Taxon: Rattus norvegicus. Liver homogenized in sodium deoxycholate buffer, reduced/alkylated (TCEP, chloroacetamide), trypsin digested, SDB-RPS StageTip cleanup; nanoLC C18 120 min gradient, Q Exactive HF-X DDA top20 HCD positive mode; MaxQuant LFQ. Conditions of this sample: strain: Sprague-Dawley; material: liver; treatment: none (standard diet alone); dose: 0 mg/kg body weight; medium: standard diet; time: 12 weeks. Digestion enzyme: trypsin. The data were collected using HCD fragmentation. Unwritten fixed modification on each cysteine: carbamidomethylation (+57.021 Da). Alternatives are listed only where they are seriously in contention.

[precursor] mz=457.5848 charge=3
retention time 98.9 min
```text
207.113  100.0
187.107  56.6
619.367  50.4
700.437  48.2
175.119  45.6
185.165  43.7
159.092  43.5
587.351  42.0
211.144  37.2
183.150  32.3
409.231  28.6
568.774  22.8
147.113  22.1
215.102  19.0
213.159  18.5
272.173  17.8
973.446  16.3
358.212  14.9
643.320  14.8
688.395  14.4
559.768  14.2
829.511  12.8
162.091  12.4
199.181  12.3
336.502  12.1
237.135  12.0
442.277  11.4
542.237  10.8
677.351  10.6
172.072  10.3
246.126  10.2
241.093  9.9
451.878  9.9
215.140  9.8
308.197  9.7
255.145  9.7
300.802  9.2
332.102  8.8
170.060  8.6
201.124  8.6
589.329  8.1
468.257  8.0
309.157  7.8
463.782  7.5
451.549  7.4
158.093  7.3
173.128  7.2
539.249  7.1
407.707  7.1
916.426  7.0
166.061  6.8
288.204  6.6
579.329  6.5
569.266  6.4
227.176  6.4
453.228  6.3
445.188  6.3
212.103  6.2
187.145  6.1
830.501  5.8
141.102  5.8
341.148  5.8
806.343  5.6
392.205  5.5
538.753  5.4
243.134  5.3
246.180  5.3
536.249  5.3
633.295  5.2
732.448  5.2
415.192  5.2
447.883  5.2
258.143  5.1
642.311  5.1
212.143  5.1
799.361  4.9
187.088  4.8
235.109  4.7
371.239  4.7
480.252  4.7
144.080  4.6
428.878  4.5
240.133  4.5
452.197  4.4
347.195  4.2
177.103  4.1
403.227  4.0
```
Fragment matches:
619.367	y5
175.119	y1
409.231	y3
358.212	y6-17(2+)
829.511	y7
542.237	b5
172.072	b2
332.102	b3
463.782	y8(2+)
158.093	y1-17
445.188	b4
392.205	y3-17
732.448	y6
Suggested sequence: GNCLPPLPLPHR (very high)
Theoretical neutral mass: 1369.7289 Da; Matched intensity: 18%; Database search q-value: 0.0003; Protein's organism: Rattus norvegicus; Observed mass: 1369.733 Da; Order not shown by the fragments: G1-N2, P8-L9, P10-H11